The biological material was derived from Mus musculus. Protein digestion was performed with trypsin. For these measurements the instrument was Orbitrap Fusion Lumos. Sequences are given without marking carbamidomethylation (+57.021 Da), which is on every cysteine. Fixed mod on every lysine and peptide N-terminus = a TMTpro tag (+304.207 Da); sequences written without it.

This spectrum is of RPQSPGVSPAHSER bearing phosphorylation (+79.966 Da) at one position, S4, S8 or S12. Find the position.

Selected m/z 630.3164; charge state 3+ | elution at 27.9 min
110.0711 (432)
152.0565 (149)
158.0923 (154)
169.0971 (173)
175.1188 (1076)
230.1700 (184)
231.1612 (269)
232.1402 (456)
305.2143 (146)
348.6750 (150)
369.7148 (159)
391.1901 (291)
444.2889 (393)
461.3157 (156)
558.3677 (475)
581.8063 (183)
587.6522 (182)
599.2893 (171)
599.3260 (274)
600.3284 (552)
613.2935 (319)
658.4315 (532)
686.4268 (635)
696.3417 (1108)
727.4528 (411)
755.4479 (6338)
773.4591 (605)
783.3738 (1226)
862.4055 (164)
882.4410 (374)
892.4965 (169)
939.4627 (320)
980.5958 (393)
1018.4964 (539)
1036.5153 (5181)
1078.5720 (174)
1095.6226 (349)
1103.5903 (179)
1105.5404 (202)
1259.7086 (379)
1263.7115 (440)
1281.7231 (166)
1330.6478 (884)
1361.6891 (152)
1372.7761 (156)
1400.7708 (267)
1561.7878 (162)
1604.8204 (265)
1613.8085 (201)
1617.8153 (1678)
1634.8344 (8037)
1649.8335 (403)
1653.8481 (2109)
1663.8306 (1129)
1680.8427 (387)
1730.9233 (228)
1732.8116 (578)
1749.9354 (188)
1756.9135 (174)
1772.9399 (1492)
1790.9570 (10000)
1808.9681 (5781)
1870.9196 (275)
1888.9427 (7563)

S4 bears the modification, and the peptide is RPQS(ph)PGVSPAHSER. When tested against y7 at 783.3738, y8 at 882.4410 and y10 at 1036.5153, the placement at S4 holds and the placement at S8 does not. S4 fits y6 at 696.3417, y7 at 783.3738 and y10 at 1036.5153; the alternative, S12, fails to.

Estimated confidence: 0.99
Identified fragments:
110.0711	imm(H)
158.0923	y1-17
175.1188	y1
231.1612	b1^2+
305.2143	cleaved tag
348.6750	y6^2+
391.1901	y3
461.3157	b1
558.3677	b2
599.2893	y5
658.4315	a3
686.4268	b3
696.3417	y6
755.4479	b4-98
783.3738	y7
882.4410	y8
939.4627	y9
1018.4964	y10-18
1036.5153	y10
1095.6226	b8-98
1105.5404	y11-98
1263.7115	b10-98
1330.6478	y13-98
1361.6891	b10
1400.7708	b11-98
1888.9427	prec